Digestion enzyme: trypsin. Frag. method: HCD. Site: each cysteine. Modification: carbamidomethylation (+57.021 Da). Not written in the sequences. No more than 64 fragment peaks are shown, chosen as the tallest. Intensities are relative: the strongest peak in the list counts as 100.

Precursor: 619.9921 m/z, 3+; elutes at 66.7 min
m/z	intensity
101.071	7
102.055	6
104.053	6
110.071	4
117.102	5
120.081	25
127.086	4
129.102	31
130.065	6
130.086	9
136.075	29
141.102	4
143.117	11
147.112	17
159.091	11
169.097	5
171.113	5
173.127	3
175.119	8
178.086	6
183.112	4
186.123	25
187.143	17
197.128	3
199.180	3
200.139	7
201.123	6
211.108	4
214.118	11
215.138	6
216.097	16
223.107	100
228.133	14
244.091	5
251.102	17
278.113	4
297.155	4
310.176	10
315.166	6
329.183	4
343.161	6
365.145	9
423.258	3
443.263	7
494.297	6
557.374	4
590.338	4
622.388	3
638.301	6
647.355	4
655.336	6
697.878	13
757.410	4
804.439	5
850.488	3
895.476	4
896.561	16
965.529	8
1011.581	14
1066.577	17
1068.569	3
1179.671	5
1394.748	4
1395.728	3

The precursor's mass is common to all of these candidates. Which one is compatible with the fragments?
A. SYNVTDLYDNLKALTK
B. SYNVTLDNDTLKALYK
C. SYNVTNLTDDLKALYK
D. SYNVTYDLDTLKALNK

Best fit: C
Matched fragment ions of the b and y series: 7 for A, 11 for B, 15 for C and 7 for D.

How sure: firm
Fragment annotation:
y1-H2O 129.102
y1-NH3 130.086
Y immonium 136.075
y1 147.112
int(VT-CO) 173.127
int(VT-H2O) 183.112
int(NV-CO) 186.123
int(LT-CO) 187.143
int(LT-H2O) 197.128
int(KA) 200.139
int(VT) 201.123
int(NV) 214.118
int(LT) 215.138
int(TN) 216.097
a2 223.107
int(NL) 228.133
b2 251.102
int(YN) 278.113
int(NVT-H2O) 297.155
y2 310.176
int(NVT) 315.166
int(TNL) 329.183
b3 365.145
y3 423.258
y4 494.297
y10++ 590.338
y5 622.388
y11++ 647.355
y12++ 697.878
y14++ 804.439
y8 965.529
y9 1066.577
y10 1179.671
y12 1394.748